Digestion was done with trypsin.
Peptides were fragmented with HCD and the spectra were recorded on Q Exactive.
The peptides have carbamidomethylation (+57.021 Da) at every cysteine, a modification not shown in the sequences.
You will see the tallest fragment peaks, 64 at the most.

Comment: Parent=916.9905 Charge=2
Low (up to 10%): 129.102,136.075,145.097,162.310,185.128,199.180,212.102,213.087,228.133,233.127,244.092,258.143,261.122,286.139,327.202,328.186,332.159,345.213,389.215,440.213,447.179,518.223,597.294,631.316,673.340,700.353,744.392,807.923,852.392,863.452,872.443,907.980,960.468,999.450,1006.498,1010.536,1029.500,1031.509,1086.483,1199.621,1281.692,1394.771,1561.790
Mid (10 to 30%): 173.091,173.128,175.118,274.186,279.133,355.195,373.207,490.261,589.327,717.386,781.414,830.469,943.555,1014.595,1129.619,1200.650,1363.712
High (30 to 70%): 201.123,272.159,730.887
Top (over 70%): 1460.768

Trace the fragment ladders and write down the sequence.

Precursor at m/z 916.9905 and 2+, hence neutral mass 1831.966 Da.

y ladder, starting at 19.018 for water plus a proton, read from the C-terminus:
y1 175.118: +156.100 = R
y2 274.186: +99.068 = V
y3 389.215: +115.029 = D
y4 490.261: +101.046 = T
y5 589.327: +99.066 = V
y6 717.386: +128.059 = Q
y7 830.469: +113.083 = L/I
y8 943.555: +113.086 = L/I
y9 1014.595: +71.040 = A
y10 1129.619: +115.024 = D
y11 1200.650: +71.031 = A
y12 1363.712: +163.062 = Y
y13 1460.768: +97.056 = P
How far from the last y ion to MH+? 372.21 = an unassigned stretch

Reading the b ions from the N-terminus, with a proton (1.007) as the start:
b2 201.123: +200.116 = perhaps L/I + S, or T + V (order unknown)
b3 272.159: +71.036 = A
b4 373.207: +101.048 = T

From these steps alone: <200.116>ATPYADALLQVTDVR. Mass does not tell L from I, so L stands for either.

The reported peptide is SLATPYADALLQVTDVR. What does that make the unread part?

200.116: SL, 200.116 by calculation
Whole peptide: calculated 1831.968 Da, measured 1831.966.

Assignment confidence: secure
Peak labels:
m/z 175.12: y1
m/z 274.19: y2
m/z 389.22: y3
m/z 490.26: y4
m/z 589.33: y5
m/z 717.39: y6
m/z 830.47: y7
m/z 943.56: y8
m/z 1014.60: y9
m/z 1129.62: y10
m/z 1200.65: y11
m/z 1363.71: y12
m/z 1460.77: y13
m/z 730.89: y13++
m/z 781.41: y14++
m/z 201.12: b2
m/z 272.16: b3
m/z 373.21: b4
m/z 700.35: y6-NH3
m/z 807.92: y15-H2O++
m/z 355.20: b4-H2O
m/z 173.13: a2
m/z 345.21: a4
m/z 907.98: precursor-H2O++
m/z 145.10: internal-AT-CO
m/z 173.09: internal-AT
m/z 185.13: internal-LA
m/z 228.13: internal-QV
m/z 233.13: internal-PY-CO
m/z 261.12: internal-PY
m/z 332.16: internal-PYA
m/z 518.22: internal-PYADA
m/z 136.08: imm(Y)